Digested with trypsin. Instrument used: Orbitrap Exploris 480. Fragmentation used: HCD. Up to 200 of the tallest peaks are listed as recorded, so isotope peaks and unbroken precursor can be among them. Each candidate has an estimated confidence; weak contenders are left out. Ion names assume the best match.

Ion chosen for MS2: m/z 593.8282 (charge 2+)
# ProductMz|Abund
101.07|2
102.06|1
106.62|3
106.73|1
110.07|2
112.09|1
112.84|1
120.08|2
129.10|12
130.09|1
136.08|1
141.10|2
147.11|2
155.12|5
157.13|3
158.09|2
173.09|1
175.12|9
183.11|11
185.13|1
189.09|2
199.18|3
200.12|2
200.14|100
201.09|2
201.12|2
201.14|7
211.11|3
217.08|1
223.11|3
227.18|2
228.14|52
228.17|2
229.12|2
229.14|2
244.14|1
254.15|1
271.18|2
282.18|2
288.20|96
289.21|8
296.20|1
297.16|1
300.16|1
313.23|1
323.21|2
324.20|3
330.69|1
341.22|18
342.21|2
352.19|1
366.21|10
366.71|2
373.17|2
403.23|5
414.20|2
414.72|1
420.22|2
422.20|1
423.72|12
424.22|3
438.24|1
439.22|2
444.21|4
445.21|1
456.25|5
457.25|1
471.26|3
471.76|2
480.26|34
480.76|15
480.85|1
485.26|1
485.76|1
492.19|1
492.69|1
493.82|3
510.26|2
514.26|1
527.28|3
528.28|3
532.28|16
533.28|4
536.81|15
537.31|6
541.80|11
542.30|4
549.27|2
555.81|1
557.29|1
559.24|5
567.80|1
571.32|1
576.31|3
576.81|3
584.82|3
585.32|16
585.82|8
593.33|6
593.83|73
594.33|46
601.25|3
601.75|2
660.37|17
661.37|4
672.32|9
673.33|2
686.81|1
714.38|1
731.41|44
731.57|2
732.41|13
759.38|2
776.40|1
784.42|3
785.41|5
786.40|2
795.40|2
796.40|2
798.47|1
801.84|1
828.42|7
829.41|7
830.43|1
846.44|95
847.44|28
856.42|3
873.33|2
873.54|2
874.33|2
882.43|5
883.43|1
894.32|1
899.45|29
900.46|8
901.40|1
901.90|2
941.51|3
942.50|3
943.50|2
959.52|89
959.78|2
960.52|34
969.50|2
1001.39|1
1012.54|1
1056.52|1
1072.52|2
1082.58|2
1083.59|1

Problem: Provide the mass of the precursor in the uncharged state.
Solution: Result 1185.642 Da; calc: (m/z − 1.00728) × 2.

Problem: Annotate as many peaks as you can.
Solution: 175.12 y1 | 288.20 y2 | 403.23 y3 | 532.28 y4 | 660.37 y5 | 330.69 y5++ | 731.41 y6 | 366.21 y6++ | 846.44 y7 | 423.72 y7++ | 959.52 y8 | 480.26 y8++ | 536.81 y9++ | 228.14 b2 | 341.22 b3 | 456.25 b4 | 527.28 b5 | 784.42 b7 | 899.45 b8 | 1012.54 b9 | 158.09 y1-NH3 | 271.18 y2-NH3 | 514.26 y4-H2O | 714.38 y6-NH3 | 828.42 y7-H2O | 829.41 y7-NH3 | 414.72 y7-H2O++ | 941.51 y8-H2O | 942.50 y8-NH3 | 471.26 y8-H2O++ | 471.76 y8-NH3++ | 211.11 b2-NH3 | 323.21 b3-H2O | 324.20 b3-NH3 | 438.24 b4-H2O | 439.22 b4-NH3 | 510.26 b5-NH3 | 882.43 b8-NH3 | 200.14 a2 | 313.23 a3 | 584.82 prec-H2O++ | 585.32 prec-NH3++ | 593.83 prec++ | 199.18 int. LL-CO | 227.18 int. LL | 300.16 int. LDA | 373.17 int. KED | 444.21 int. DAKE | 102.06 E immonium | 112.09 R-NH3 immonium | 201.14 a2 iso1 | 229.14 b2 iso1 | 289.21 y2 iso1 | 366.71 y6++ iso1 | 424.22 y7++ iso1 | 445.21 int. DAKE iso1 | 480.76 y8++ iso1 | 533.28 y4 iso1 | 537.31 y9++ iso1 | 585.82 prec-NH3++ iso1 | 594.33 prec++ iso1 | 661.37 y5 iso1 | 732.41 y6 iso1 | 847.44 y7 iso1 | 883.43 b8-NH3 iso1 | 900.46 b8 iso1 | 943.50 y8-NH3 iso1 | 960.52 y8 iso1

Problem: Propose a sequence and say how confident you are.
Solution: NLLDAKEDLR (99%)

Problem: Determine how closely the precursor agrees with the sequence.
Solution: Theoretical m/z 593.8250; mass error +5.5 ppm.

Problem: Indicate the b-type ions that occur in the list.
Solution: b2, b3, b4, b5, b7, b8 and b9.